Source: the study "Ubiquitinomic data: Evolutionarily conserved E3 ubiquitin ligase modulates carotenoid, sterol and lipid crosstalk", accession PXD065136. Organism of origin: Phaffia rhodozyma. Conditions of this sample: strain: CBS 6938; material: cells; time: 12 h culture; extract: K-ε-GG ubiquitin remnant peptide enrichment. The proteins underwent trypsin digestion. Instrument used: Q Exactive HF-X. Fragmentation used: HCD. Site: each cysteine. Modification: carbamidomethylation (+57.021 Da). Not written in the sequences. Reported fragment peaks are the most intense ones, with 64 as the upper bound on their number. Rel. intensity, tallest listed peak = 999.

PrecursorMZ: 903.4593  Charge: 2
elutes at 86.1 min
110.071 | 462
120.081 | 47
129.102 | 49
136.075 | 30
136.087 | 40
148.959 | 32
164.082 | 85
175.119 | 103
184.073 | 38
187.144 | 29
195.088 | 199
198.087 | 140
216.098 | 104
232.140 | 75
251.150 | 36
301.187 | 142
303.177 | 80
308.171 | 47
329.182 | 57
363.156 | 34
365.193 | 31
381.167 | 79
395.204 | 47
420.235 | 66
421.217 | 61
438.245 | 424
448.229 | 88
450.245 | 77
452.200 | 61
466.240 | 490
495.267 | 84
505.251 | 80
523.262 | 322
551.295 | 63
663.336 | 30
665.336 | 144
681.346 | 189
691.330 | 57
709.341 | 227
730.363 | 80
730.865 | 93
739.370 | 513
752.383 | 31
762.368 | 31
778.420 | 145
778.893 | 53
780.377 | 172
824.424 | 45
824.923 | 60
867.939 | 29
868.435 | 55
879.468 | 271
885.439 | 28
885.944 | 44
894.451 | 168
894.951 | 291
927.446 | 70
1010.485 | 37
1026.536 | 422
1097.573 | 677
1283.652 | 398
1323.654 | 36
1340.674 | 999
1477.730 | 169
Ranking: {"ASGLHGWAFTLNTFAGR": "99%"}
Molecular formula: C83H120N24O22; Error: +1.7 ppm; Intensity explained: 93%; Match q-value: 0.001; Organism: Phaffia rhodozyma; Precursor neutral mass: 1804.904 Da; Cleavage: one end was not made by the enzyme
Fragment ions: 110.071 (imm H), 120.081 (imm F), 175.119 (y1), 195.088 (int. HG), 198.087 (b3-H2O), 216.098 (b3), 232.140 (y2), 251.150 (int. LH), 301.187 (a4), 303.177 (y3), 308.171 (int. GLH), 329.182 (b4), 365.193 (int. GLHG), 381.167 (int. HGW), 395.204 (int. SGLH), 438.245 (a5), 448.229 (b5-H2O), 450.245 (y4), 452.200 (int. HGWA), 466.240 (b5), 495.267 (a6), 505.251 (b6-H2O), 523.262 (b6), 551.295 (y5), 665.336 (y6), 681.346 (a7), 691.330 (b7-H2O), 709.341 (b7), 730.363 (y13-H2O 2+), 730.865 (y13-H2O 2+ iso1), 739.370 (y13 2+), 752.383 (a8), 762.368 (b8-H2O), 778.420 (y7), 780.377 (b8), 824.424 (y15 2+), 824.923 (y15 2+ iso1), 867.939 (y16 2+), 868.435 (y16 2+ iso1), 879.468 (y8), 894.451 (precursor-H2O 2+), 894.951 (precursor-NH3 2+), 927.446 (b9), 1010.485 (b10-H2O), 1026.536 (y9), 1097.573 (y10), 1283.652 (y11), 1323.654 (y12-NH3), 1340.674 (y12), 1477.730 (y13)